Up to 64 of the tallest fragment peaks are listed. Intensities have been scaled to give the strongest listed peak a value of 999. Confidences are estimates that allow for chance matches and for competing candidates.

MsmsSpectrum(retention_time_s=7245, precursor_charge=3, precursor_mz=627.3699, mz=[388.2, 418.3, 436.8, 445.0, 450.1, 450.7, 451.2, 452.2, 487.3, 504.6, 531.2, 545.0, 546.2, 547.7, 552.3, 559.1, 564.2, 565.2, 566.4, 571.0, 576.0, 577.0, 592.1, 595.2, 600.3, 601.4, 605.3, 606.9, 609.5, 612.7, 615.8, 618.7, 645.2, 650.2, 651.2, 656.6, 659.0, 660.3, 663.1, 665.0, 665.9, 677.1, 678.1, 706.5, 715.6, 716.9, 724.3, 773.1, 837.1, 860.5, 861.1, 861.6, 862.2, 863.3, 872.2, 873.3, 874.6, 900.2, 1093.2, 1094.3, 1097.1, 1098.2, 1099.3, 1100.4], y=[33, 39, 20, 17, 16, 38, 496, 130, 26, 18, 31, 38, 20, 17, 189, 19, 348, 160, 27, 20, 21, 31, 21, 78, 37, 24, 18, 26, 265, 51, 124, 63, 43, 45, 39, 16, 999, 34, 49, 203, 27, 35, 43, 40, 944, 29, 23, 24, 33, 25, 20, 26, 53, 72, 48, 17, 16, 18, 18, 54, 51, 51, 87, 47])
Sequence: [TMTpro]-INSPGVTDEVLK[TMTpro] [99%]
Modified residues: a TMTpro tag on the N-terminus and a TMTpro tag on K12 | Chemical formula: C71[13C]14H144N16[15N]4O26 | Calculated monoisotopic mass: 1879.0912 Da | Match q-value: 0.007 | Order taken from the database: I1-V6, T7-E9
Annotated peaks: b10²⁺ 659.0 | b11²⁺ 715.6 | y1 451.2 | y2 564.2 | b9²⁺ 609.5 | y2 iso1 565.2 | y1 iso1 452.2 | b6 872.2 | b6 iso1 873.3

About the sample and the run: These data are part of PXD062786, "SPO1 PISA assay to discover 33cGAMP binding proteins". The sample was sourced from Bacillus phage SPO1. The study asks which proteins in Bacillus phage SPO1-infected cell lysate bind the bacterial immune signal 3′3′-cGAMP, as part of discovering the anti-CBASS protein Acb4. Lysates were incubated with buffer, 3′3′-cGAMP or 3′3′-cGG, heated across a temperature gradient, and the soluble proteins were compared by TMT-multiplexed proteome integral solubility alteration (PISA) proteomics. Infected lysate plus ligand (200 µM) heated 48–58 °C; soluble fraction reduced, alkylated, precipitated, trypsin/LysC digested, TMTpro 16-plex labelled, pooled, high-pH fractionated (6); Orbitrap Eclipse with FAIMS, 180-min nanoLC, SPS-MS3 quantification. The protease used was trypsin. The spectra come from Orbitrap Eclipse, and fragmentation was by CID. Fragment m/z values are accurate only to about 0.5.